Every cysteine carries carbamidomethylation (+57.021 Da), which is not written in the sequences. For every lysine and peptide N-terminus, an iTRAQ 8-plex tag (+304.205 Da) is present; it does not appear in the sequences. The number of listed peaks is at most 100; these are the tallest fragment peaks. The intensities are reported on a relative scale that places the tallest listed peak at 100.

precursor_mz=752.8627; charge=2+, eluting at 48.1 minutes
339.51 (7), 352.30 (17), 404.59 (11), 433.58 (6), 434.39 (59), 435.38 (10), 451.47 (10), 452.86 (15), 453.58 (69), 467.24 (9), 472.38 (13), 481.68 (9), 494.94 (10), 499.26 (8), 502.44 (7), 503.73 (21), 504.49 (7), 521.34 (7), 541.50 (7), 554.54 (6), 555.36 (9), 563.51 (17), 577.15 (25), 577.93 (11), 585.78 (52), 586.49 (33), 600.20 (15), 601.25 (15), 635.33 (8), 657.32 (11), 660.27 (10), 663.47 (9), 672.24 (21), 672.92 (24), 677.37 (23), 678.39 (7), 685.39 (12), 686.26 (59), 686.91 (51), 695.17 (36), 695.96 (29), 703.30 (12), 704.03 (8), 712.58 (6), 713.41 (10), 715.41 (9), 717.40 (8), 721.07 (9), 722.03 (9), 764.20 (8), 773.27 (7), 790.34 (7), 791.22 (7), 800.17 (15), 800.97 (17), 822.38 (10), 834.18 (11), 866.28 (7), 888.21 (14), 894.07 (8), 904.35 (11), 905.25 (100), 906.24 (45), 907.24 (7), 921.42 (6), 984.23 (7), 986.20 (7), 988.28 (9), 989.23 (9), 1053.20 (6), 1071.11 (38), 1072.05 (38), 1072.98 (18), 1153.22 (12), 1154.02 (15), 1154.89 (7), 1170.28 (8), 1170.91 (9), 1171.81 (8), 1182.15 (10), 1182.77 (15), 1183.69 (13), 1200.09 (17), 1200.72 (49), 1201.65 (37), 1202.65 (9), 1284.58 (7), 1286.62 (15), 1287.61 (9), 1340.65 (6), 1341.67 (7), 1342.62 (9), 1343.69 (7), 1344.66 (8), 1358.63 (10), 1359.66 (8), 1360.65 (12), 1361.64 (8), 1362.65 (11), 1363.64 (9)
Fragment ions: 352.30: y(2); 499.26: y(3); 600.20: y(4); 715.41: y(5); 1071.11: y(8); 434.39: b(1); 521.34: b(2); 677.37: b(3); 790.34: b(4); 905.25: b(5); 453.58: b(5)^2; 686.26: b(8)^2; 660.27: b(3)-NH3; 435.38: b(1) 13C; 678.39: b(3) 13C; 906.24: b(5) 13C
Match: ESRLDTFW[+31.9898]D - 90%
Chemical formula: C59[13C]7H97N16[15N]O23 | Precursor error: -2.7 ppm | Bonds covered: 8 of 8 | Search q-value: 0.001 | Source protein: Zinc finger, MYND-type containing 8 (Zmynd8, A0A8I5XZV4) | Residues: 1259-1267 | Measured neutral mass: 1503.711 Da | Order taken from the database: none

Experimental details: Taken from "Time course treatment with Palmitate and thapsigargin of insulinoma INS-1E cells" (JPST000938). Derived from Rattus rattus. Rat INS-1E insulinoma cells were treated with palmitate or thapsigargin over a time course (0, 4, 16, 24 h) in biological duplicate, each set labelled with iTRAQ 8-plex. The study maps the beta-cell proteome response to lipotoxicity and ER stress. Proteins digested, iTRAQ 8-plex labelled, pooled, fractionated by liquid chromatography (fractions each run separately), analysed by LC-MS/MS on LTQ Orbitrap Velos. Conditions of this sample: material: INS-1E insulinoma cells; strain: INS-1E. Peptides were produced with trypsin as the protease. Data were collected with CID fragmentation on LTQ Orbitrap Velos. MS2 resolution: low (0.5 m/z tolerance).